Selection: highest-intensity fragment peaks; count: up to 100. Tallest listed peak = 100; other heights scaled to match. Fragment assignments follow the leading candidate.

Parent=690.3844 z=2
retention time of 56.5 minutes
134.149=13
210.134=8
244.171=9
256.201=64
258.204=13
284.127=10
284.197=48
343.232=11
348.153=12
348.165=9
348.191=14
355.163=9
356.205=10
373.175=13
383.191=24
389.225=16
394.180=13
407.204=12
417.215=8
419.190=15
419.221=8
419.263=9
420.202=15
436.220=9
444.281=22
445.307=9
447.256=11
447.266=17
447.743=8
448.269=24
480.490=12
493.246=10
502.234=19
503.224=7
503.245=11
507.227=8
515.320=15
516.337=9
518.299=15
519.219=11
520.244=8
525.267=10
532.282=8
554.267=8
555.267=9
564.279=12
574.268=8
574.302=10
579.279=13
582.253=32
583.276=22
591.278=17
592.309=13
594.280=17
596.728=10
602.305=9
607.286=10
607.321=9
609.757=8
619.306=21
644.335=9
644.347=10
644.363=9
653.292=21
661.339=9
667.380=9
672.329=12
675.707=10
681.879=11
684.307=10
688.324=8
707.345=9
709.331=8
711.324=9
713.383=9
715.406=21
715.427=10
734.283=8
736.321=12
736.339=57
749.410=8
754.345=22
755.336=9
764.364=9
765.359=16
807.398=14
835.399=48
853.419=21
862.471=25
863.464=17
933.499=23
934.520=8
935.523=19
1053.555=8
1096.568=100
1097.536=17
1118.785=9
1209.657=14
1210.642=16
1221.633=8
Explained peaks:
343.23 y(3)
444.28 y(4)
515.32 y(5)
644.36 y(6)
715.41 y(7)
862.47 y(8)
933.50 y(9)
1096.57 y(10)
1209.66 y(11)
284.20 b(2)
447.26 b(3)
518.30 b(4)
256.20 a(2)
419.26 a(3)
681.88 p-NH3++
348.15 int FAE
348.19 int LYA
373.18 int AEAT
419.19 int AFAE
Hits: {"[+57.0215]-LLYAFAEATVPK": "favoured"}

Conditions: In terms of species, the sample is from Homo sapiens. Sample details: strain: FreeStyle 293-F; material: cells; treatment: glucagon (1-29); dose: 1 µM; time: 10 min. Proteins were proteolysed with trypsin.